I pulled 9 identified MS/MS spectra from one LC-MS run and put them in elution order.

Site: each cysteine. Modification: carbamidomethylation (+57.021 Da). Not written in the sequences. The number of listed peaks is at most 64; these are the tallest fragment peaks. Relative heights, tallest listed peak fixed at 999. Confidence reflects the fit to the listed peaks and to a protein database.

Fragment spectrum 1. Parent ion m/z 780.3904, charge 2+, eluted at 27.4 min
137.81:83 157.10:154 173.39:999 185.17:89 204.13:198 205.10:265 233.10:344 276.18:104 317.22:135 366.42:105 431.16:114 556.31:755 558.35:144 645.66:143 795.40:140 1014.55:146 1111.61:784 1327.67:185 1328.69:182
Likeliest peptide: TMTDPAQQEQIIGK
Certainty: 90%
Other candidates: none
Modifications: none | Mass error: +0.1 ppm | Explained intensity: 61% | Species: Ferrimicrobium acidiphilum
Peak identities: 204.13: y2; 317.22: y3; 558.35: y5; 1014.55: y9; 1111.61: y10; 556.31: y10 2+; 1327.67: y12; 233.10: b2; 431.16: b4-H2O; 205.10: a2

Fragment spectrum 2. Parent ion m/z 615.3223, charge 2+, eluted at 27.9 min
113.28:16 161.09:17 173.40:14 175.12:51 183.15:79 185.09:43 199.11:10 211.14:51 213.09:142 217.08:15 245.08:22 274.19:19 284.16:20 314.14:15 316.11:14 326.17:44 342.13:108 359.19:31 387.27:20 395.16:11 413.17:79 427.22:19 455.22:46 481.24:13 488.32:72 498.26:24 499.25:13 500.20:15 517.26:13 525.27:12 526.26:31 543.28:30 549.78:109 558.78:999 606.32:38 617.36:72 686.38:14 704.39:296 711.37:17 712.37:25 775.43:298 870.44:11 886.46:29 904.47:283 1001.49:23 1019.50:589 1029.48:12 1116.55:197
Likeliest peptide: LPDEASETLVR
Certainty: 99%
Other candidates: none
Modifications: none | Mass error: +0.1 ppm | Explained intensity: 93% | Species: Ferrimicrobium acidiphilum
Peak identities: 175.12: y1; 274.19: y2; 387.27: y3; 488.32: y4; 617.36: y5; 704.39: y6; 775.43: y7; 904.47: y8; 1019.50: y9; 1116.55: y10; 558.78: y10 2+; 211.14: b2; 326.17: b3; 455.22: b4; 526.26: b5; 886.46: y8-H2O; 1001.49: y9-H2O; 549.78: y10-H2O 2+; 183.15: a2; 427.22: a4; 498.26: a5; 606.32: precursor-H2O 2+; 185.09: int PD-CO; 213.09: int PD; 217.08: int SE; 245.08: int DE; 316.11: int DEA; 342.13: int PDE; 413.17: int PDEA; 500.20: int PDEAS

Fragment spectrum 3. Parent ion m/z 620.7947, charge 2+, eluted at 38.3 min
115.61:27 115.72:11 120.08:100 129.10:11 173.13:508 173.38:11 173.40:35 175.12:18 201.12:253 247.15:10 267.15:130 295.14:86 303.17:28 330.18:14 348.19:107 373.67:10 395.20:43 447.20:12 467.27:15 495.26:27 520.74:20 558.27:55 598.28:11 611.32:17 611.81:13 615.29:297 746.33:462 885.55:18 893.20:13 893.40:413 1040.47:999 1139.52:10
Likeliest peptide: TVFFMGYGYR
Certainty: 99%
Other candidates: none
Modifications: none | Mass error: +0.1 ppm | Explained intensity: 95% | Species: Ferrimicrobium acidiphilum
Peak identities: 175.12: y1; 395.20: y3; 558.27: y4; 615.29: y5; 746.33: y6; 373.67: y6 2+; 893.40: y7; 447.20: y7 2+; 1040.47: y8; 520.74: y8 2+; 201.12: b2; 348.19: b3; 495.26: b4; 330.18: b3-H2O; 173.13: a2; 467.27: a4; 247.15: int VF; 267.15: int FF-CO; 295.14: int FF; 120.08: imm. F

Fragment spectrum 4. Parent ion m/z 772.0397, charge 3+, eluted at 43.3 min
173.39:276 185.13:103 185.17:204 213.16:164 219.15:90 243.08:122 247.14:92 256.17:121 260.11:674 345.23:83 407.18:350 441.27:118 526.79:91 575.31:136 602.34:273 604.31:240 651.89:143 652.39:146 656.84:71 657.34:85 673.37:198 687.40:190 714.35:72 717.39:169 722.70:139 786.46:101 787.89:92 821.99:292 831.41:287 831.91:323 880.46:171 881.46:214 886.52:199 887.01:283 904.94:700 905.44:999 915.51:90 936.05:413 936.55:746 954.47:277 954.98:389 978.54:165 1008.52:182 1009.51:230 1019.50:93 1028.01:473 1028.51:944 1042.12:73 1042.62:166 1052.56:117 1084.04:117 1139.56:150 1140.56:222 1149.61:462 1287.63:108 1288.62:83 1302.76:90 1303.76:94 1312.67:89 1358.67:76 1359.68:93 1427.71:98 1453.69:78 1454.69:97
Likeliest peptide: MQFVFSFDYPHEIAPMNLK
Certainty: 99%
Other candidates: none
Modifications: none | Mass error: +0.4 ppm | Explained intensity: 53% | Species: Ferrimicrobium acidiphilum
Peak identities: 602.34: y5; 673.37: y6; 786.46: y7; 915.51: y8; 1052.56: y9; 526.79: y9 2+; 1149.61: y10; 575.31: y10 2+; 1312.67: y11; 656.84: y11 2+; 1427.71: y12; 714.35: y12 2+; 787.89: y13 2+; 831.41: y14 2+; 904.94: y15 2+; 954.47: y16 2+; 1028.01: y17 2+; 260.11: b2; 407.18: b3; 1019.50: y17-NH3 2+; 243.08: b2-NH3; 657.34: y11 2+ M+1; 831.91: y14 2+ M+1; 905.44: y15 2+ M+1; 954.98: y16 2+ M+1; 1028.51: y17 2+ M+1
Likely interfering peptide: ALAFMQYLGSDGLR (2+), giving 185.13: b2; 256.17: b3; 345.23: y3; 604.31: y6; 717.39: y7; 880.46: y8; 1008.52: y9; 1139.56: y10

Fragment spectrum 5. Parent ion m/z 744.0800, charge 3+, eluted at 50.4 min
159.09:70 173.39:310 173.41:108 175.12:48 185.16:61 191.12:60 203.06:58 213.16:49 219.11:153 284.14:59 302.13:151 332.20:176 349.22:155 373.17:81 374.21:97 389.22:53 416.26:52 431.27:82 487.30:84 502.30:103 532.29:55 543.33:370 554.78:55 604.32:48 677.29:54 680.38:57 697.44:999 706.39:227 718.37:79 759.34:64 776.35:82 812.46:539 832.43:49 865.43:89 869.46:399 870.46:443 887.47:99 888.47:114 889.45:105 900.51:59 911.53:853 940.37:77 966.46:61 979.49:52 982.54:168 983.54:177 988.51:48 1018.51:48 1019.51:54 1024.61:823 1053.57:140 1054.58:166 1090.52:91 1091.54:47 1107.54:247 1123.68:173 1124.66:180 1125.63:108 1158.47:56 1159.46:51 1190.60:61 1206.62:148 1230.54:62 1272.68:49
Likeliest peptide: FAIVASEFNQVIVDPLLAGAR
Certainty: 99%
Other candidates: none
Modifications: none | Mass error: +1.1 ppm | Explained intensity: 51% | Species: Ferrimicrobium acidiphilum
Peak identities: 175.12: y1; 374.21: y4; 487.30: y5; 697.44: y7; 349.22: y7 2+; 812.46: y8; 911.53: y9; 1024.61: y10; 1123.68: y11; 219.11: b2; 332.20: b3; 431.27: b4; 502.30: b5; 718.37: b7; 979.49: b9; 1107.54: b10; 1206.62: b11; 1090.52: b10-NH3; 191.12: a2; 185.16: int IV-CO; 213.16: int IV

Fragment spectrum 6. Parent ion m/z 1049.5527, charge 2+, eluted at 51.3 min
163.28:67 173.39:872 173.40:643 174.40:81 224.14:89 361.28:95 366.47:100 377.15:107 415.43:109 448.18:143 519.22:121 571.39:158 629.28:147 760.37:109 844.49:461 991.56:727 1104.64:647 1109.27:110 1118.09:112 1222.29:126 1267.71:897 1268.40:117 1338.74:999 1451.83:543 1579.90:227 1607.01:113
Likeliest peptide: AGFGDAQLAYLFGTDLALVR
Certainty: 90%
Other candidates: none
Modifications: none | Mass error: +0.6 ppm | Explained intensity: 67% | Species: Ferrimicrobium acidiphilum
Peak identities: 571.39: y5; 844.49: y8; 991.56: y9; 1104.64: y10; 1267.71: y11; 1338.74: y12; 1451.83: y13; 1579.90: y14; 448.18: b5; 519.22: b6; 760.37: b8; 629.28: b7-H2O; 377.15: int GFGD

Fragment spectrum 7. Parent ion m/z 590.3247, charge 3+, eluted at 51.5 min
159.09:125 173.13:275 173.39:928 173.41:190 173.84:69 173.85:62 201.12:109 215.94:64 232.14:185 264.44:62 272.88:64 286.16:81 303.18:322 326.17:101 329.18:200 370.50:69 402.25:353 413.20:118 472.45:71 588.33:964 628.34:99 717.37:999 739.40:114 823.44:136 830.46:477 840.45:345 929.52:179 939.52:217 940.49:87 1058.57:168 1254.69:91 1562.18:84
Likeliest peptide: SLQVSPVEVLEWVAGR
Certainty: 99%
Other candidates: none
Modifications: none | Mass error: +0.2 ppm | Explained intensity: 72% | Species: Ferrimicrobium acidiphilum
Peak identities: 232.14: y2; 303.18: y3; 402.25: y4; 588.33: y5; 717.37: y6; 830.46: y7; 929.52: y8; 1058.57: y9; 1254.69: y11; 201.12: b2; 329.18: b3; 840.45: b8; 939.52: b9; 286.16: y3-NH3; 173.13: a2; 326.17: int PVE; 413.20: int SPVE; 159.09: imm. W

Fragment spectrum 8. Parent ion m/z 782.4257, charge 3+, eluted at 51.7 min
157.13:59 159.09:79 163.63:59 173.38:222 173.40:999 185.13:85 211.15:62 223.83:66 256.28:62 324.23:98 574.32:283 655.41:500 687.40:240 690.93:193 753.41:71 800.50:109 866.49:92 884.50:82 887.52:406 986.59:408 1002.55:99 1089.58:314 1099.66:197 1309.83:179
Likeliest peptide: LATGELLSVWSVSDSLLGQELK
Certainty: 90%
Other candidates: none
Modifications: none | Mass error: +1.1 ppm | Explained intensity: 37% | Species: Ferrimicrobium acidiphilum
Peak identities: 574.32: y5; 687.40: y6; 800.50: y7; 887.52: y8; 1002.55: y9; 1089.58: y10; 185.13: b2; 884.50: b9; 866.49: b9-H2O; 157.13: a2; 159.09: imm. W

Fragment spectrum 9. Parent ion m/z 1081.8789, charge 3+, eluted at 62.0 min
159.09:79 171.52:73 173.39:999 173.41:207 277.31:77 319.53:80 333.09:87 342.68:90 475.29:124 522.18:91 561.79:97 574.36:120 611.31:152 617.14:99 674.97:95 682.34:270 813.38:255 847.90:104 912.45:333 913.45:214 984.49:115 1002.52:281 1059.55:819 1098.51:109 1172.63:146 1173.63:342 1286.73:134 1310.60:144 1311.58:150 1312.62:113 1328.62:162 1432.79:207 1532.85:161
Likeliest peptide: DPADVLAMVADTEPTWVFLLGGNAGEVLGASK
Certainty: 90%
Other candidates: none
Modifications: none | Mass error: -0.6 ppm | Explained intensity: 51% | Species: Ferrimicrobium acidiphilum
Peak identities: 475.29: y5; 574.36: y6; 1002.52: y11; 1059.55: y12; 1172.63: y13; 1432.79: y15; 611.31: b6; 682.34: b7; 813.38: b8; 912.45: b9; 1098.51: b11; 1328.62: b13; 984.49: y11-H2O; 1310.60: b13-H2O; 159.09: imm. W

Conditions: The sample was obtained from Ferrimicrobium acidiphilum DSM 19497. Sample details: run type: fraction series; strain: DSM 19497; material: cells; fraction: basic reverse phase fraction 04. Digestion enzyme: trypsin. Mass spectrometer: Orbitrap Fusion. Fragmentation method: HCD.